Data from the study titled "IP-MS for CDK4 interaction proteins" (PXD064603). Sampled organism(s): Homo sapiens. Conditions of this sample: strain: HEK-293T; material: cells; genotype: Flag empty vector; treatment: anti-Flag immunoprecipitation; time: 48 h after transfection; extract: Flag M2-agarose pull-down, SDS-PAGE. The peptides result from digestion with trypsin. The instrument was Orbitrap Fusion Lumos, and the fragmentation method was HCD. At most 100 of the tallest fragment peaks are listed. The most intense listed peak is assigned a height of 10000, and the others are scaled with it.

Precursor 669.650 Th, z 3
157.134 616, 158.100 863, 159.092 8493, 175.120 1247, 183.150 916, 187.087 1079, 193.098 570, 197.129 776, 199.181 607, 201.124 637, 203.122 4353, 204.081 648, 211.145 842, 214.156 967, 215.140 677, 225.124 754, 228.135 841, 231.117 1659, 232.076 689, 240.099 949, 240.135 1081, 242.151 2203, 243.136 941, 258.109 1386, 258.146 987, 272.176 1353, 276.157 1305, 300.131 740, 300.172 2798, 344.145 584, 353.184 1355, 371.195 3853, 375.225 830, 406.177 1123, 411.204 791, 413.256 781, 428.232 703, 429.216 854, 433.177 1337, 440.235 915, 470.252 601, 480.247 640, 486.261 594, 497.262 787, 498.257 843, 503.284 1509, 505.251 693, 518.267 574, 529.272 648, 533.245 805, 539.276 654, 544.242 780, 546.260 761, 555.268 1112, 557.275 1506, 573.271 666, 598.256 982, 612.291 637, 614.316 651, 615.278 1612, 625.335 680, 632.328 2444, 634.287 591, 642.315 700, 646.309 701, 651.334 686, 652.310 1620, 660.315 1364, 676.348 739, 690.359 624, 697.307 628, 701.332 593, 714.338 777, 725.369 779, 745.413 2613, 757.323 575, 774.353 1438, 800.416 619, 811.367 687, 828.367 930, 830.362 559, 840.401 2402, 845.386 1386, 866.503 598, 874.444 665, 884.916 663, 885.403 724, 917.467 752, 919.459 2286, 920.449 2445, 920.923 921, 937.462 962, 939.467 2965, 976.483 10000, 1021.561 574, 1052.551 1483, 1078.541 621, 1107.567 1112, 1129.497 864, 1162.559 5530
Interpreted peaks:
  276.157 y2 +EK
  375.225 y3 +V
  503.284 y4 +Q
  632.328 y5 +E
  745.413 y6 +L
  919.459 y7 +C[Propionamide]
  976.483 y8 +G
  1162.559 y9 +W
  231.117 b2 +MV
  433.177 b4 +SD
  546.260 b5 +I
  774.353 b7 +NN
  845.386 b8 +A
  258.146 y2-H2O
  486.261 y4-NH3
  614.316 y5-H2O
  573.271 y9-NH3 2+
  757.323 b7-NH3
  828.367 b8-NH3
  203.122 a2
  518.267 a5
  204.081 internal GC[Propionamide]-CO
  215.140 internal LE-CO
  225.124 internal LE-H2O
  228.135 internal IN
  232.076 internal GC[Propionamide]
  240.099 internal EQ-H2O
  243.136 internal LE
  258.109 internal EQ
  300.131 internal NNA
  353.184 internal LEQ-H2O
  371.195 internal LEQ
  159.092 immonium W
Candidates:
  MVSDINNAWGC[Propionamide]LEQVEK (90%)
PTMs: propionamide on C11
Elemental formula: C85H135N23O29S2
Cleavages seen: 12 of 16
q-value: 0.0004
Source protein: Alpha-actinin-1 (ACTN1, P12814)
Position in protein: 360-376
Species: Homo sapiens
Order not shown by the fragments: M1-V2, S3-D4, E16-K17